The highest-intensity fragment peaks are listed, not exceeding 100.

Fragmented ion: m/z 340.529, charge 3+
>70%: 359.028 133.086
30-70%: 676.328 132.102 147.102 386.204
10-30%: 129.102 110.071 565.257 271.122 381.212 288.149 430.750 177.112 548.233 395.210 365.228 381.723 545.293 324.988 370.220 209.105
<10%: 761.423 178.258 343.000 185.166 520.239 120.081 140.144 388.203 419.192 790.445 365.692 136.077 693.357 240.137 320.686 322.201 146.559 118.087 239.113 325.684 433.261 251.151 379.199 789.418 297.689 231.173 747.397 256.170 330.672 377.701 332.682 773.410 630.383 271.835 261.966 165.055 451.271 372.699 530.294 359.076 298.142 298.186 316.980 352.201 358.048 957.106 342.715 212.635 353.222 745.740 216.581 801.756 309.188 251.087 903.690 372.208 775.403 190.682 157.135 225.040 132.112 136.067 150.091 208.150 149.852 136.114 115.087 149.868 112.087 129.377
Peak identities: imm R-NH3 = 112.087, y1 = 132.102, b2-NH3²⁺ = 136.067, y2 = 231.173, b2-NH3 = 271.122, b2 = 288.149, b6-H2O²⁺ = 386.204, b6²⁺ = 395.210, b3 = 419.192, a4 = 520.239, b4 = 548.233, b5 = 676.328, a6 = 761.423, b6 = 789.418
Potential peptides:
* MRMEKIVL: 99%
Theoretical neutral mass: 1018.5667 Da | Explained intensity: 26% | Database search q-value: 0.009 | Taxon: Homo sapiens | Neutral mass: 1018.565 Da

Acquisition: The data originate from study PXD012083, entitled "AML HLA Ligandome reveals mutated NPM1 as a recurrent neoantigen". Source organism: Homo sapiens. The sample: clinical group: acute myeloid leukemia; extract: HLA-bound peptides (immunoprecipitation). Protease: none. Which fragmentation method? HCD.